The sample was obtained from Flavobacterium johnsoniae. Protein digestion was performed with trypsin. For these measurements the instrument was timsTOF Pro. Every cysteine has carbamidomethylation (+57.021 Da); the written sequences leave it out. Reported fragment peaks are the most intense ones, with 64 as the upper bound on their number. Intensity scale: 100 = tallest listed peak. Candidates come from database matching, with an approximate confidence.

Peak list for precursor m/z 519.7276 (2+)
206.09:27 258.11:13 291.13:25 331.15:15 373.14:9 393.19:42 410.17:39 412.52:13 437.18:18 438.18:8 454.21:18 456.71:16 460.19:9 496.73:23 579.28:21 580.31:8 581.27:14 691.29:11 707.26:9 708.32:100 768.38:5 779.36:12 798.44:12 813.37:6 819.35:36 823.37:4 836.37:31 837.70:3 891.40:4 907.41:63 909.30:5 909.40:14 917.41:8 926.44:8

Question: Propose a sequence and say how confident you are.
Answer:
  MAQEWSMR, 99%

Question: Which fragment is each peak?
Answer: 393.19 = y3, 579.28 = y4, 708.32 = y5, 836.37 = y6, 907.41 = y7, 454.21 = y7²⁺, 331.15 = b3, 460.19 = b4, 691.29 = y5-NH3, 819.35 = y6-NH3, 410.17 = y6-NH3²⁺, 258.11 = internal-QE

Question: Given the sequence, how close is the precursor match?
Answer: -1.6 ppm, based on a calculated m/z of 519.7284.

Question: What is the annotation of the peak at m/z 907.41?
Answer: Ion y7 is the peak at m/z 907.41: the last 7 residues (AQEWSMR), charge 1+.